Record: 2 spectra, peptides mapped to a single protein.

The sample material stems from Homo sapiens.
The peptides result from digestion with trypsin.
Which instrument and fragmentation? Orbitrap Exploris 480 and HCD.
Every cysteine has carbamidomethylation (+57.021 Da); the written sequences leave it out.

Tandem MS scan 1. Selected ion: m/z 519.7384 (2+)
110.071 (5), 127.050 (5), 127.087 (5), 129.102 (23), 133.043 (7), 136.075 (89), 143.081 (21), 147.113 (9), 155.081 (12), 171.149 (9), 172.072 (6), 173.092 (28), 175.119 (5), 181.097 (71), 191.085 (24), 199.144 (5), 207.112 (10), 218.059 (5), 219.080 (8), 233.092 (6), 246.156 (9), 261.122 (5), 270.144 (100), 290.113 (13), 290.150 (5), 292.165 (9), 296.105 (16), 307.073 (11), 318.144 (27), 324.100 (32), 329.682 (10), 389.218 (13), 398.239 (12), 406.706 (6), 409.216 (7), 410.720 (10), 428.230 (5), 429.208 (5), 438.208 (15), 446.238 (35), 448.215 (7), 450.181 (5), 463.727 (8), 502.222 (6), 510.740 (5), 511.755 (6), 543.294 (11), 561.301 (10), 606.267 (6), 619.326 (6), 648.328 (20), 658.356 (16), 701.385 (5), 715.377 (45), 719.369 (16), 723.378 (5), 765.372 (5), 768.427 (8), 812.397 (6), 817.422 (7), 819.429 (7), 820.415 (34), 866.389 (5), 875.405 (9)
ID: YCGPYKPPG - very strong, 99%
Fragment annotation: [(270.144, "y3"), (136.075, "Imm-Y"), (715.377, "y7"), (446.238, "internal GPYK"), (324.100, "b2"), (173.092, "y2"), (318.144, "internal GPY"), (296.105, "a2"), (658.356, "y6"), (438.208, "y8++"), (389.218, "internal PYK"), (155.081, "y2-H2O"), (398.239, "y4"), (561.301, "y5"), (329.682, "y6++"), (875.405, "y8"), (292.165, "internal YK"), (133.043, "Imm-C(cam)"), (261.122, "internal PY"), (866.389, "b7"), (218.059, "internal CG")]

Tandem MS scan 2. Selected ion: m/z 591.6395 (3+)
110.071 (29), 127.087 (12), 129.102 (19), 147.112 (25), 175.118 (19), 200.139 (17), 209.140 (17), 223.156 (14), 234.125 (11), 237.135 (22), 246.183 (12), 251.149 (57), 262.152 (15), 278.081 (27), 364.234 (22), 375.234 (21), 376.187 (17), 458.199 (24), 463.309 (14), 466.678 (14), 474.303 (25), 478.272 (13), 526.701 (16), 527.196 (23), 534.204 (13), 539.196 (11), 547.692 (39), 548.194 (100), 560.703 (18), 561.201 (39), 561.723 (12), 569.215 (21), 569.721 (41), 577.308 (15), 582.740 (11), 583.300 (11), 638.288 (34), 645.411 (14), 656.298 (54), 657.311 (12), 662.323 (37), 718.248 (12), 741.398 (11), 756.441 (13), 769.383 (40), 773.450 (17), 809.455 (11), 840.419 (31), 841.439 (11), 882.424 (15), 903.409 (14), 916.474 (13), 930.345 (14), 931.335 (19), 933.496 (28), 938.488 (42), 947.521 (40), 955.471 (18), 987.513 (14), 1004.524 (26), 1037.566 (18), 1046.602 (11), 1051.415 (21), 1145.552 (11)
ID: RGEDPTIACQK(+43.01)VISR - strong, 90%
Fragment annotation: [(656.298, "b6"), (769.383, "b7"), (638.288, "b6-H2O"), (840.419, "b8"), (933.496, "y7"), (1004.524, "y8"), (474.303, "y4"), (458.199, "b4"), (375.234, "y3"), (175.118, "y1"), (376.187, "b7-H2O++"), (773.450, "y6"), (262.152, "y2"), (987.513, "y8-NH3"), (645.411, "y5"), (916.474, "y7-NH3"), (756.441, "y6-NH3")]

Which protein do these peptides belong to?
N(4)-(beta-N-acetylglucosaminyl)-L-asparaginase (AGA, P20933).

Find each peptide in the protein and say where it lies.
YCGPYKPPG (178-186), RGEDPTIACQKVISR (278-292).

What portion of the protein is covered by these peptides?
7% coverage, from 24 of 346 residues.